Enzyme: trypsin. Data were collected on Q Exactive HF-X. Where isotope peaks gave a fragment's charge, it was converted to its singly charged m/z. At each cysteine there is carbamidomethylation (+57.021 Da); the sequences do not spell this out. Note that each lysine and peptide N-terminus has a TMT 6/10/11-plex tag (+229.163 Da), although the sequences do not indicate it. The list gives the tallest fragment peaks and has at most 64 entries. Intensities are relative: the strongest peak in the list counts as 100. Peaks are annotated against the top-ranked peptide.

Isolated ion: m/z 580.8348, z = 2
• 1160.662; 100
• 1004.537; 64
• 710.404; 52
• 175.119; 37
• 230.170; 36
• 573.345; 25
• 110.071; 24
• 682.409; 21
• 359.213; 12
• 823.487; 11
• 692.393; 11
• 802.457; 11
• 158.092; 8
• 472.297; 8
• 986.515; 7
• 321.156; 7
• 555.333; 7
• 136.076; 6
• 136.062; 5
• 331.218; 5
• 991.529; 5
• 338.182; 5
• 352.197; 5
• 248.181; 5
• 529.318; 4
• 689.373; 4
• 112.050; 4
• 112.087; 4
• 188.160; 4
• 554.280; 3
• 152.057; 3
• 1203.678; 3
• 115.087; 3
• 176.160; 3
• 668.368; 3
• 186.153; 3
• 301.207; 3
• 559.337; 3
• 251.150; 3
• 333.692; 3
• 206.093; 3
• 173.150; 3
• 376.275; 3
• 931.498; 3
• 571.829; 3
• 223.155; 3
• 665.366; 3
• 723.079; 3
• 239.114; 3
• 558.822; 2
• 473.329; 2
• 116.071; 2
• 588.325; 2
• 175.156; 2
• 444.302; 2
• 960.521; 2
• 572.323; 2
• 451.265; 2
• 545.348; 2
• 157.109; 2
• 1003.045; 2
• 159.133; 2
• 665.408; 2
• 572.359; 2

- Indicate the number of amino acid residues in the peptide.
  Number of residues: 7.

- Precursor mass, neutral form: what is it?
  By the relation M = (m/z − 1.00728) × 2, M is 1159.655 Da.

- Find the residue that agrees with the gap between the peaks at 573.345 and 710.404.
  The difference is 137.059, which corresponds to histidine (H), residue mass 137.059.

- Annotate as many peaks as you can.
  175.119 -> y1 | 338.182 -> y2 | 451.265 -> y3 | 588.325 -> y4 | 689.373 -> y5 | 802.457 -> y6 | 359.213 -> b1 | 472.297 -> b2 | 573.345 -> b3 | 710.404 -> b4 | 823.487 -> b5 | 157.109 -> y1-H2O | 158.092 -> y1-NH3 | 321.156 -> y2-NH3 | 555.333 -> b3-H2O | 692.393 -> b4-H2O | 331.218 -> a1 | 444.302 -> a2 | 545.348 -> a3 | 682.409 -> a4 | 571.829 -> parent-H2O(2+) | 572.323 -> parent-NH3(2+) | 1160.662 -> parent | 223.155 -> int(HI-CO) | 239.114 -> int(TH) | 251.150 -> int(HI) | 352.197 -> int(LTH) | 110.071 -> imm(H) | 112.087 -> imm(R-NH3) | 136.076 -> imm(Y) | 230.170 -> cleaved tag

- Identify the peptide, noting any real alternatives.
  1) ELTHIYR 99%